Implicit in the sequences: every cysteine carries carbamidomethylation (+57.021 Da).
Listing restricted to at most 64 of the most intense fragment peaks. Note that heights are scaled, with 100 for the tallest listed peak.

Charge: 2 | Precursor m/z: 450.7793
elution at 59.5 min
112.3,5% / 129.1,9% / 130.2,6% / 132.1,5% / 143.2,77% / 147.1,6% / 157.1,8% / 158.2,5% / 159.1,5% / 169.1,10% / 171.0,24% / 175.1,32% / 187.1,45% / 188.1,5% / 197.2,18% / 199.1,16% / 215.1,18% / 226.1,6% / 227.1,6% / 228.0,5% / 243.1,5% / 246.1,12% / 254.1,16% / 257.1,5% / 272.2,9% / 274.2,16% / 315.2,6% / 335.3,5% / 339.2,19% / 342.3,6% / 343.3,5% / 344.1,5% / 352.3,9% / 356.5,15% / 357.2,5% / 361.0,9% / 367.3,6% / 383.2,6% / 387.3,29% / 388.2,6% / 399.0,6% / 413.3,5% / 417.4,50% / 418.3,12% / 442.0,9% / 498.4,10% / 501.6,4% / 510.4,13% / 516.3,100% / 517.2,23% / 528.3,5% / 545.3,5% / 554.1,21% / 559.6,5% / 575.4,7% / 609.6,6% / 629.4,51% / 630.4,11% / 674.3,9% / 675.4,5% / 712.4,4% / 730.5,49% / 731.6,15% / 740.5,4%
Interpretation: GLTLELVR (prob. 99%)
PTMs: none; Formula: C40H73N11O12; Mass error: +0.0 ppm; Intensity explained: 53%; Backbone bonds with an ion: 6 of 7; Organism: Methylorubrum extorquens; Observed mass: 899.544 Da; Order not shown by the fragments: G1-L2
Identified fragments: a2 = 143.2; y1-H2O = 157.1; b2 = 171.0; y1 = 175.1; b3-H2O = 254.1; y2-NH3 = 257.1; b3 = 272.2; y2 = 274.2; y5 2+ = 315.2; b4-H2O = 367.3; y3 = 387.3; y3 13C = 388.2; precursor-H2O 2+ = 442.0; y4 = 516.3; y4 13C = 517.2; y5 = 629.4; y5 13C = 630.4; y6-H2O = 712.4; y6 = 730.5; y6 13C = 731.6

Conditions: The sample is from Methylorubrum extorquens PA1. The sample: strain: PA1; material: bacterial cells; setting: in planta (Arabidopsis thaliana phyllosphere). Protease used: trypsin. For these measurements the instrument was Orbitrap Fusion and fragmentation was done by HCD. Fragment tolerance: 0.5 m/z.